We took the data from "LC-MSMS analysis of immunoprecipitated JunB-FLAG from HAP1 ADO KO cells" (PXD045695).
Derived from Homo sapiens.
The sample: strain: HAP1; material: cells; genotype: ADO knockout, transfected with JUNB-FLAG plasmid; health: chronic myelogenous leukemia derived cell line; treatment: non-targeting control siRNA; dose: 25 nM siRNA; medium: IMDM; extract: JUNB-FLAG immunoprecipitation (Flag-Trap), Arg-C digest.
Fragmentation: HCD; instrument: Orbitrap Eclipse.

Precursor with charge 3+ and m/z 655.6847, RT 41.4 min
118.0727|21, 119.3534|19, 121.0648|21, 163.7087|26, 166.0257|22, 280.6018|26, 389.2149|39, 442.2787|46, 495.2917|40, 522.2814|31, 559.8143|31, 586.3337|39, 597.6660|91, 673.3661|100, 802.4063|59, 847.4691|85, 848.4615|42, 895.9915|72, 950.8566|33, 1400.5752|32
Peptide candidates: {"SSPPLRTPDVLESSGPAVR": "90%"}
Mods: none
Theoretical neutral mass: 1964.0327 Da
Bonds covered: 6 of 18
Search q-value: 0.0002
Peaks accounted for:
673.37 y7
597.67 y17 3+
847.47 y16 2+
895.99 y17 2+
802.41 y8
442.28 y4
586.33 y6